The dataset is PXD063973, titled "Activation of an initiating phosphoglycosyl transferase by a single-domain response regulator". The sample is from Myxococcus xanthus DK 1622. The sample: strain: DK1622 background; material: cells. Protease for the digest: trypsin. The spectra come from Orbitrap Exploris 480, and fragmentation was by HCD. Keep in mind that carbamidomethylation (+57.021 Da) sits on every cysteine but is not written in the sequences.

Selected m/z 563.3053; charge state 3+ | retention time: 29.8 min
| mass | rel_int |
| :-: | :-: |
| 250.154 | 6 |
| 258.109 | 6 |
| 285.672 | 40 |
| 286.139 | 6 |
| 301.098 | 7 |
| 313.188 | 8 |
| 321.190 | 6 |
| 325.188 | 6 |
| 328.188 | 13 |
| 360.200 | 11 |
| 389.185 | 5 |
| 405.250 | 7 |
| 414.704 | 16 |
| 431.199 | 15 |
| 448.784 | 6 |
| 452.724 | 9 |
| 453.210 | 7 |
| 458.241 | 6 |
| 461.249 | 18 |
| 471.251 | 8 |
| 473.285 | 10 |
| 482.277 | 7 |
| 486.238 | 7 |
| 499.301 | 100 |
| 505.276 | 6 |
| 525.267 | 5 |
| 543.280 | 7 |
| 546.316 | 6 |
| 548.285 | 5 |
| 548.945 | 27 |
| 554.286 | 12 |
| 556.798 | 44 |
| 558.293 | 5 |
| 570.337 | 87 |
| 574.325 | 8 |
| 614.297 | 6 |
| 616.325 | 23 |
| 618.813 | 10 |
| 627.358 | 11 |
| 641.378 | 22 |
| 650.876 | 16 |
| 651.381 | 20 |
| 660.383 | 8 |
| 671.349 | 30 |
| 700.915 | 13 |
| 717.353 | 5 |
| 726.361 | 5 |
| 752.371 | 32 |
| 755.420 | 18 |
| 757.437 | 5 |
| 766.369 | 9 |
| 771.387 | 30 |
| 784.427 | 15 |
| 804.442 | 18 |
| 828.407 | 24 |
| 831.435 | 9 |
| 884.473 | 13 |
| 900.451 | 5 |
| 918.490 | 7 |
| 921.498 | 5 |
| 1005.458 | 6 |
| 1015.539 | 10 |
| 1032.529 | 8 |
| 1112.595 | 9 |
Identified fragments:
285.672  y5++
313.188  b3
321.190  y6++
360.200  y3
473.285  y4
525.267  b5-H2O
543.280  b5
570.337  y5
641.378  y6
771.387  b7
804.442  y7
884.473  b8
ID: IAQETLDIYAPLANR
Assignment confidence: confident, 99%
Mods: none | Chemical formula: C75H122N20O24 | Explained intensity: 28% | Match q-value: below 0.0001 | Measured neutral mass: 1686.894 Da | Residues whose order the peaks leave open: I1-Q3, E4-T5, L6-D7, A13-R15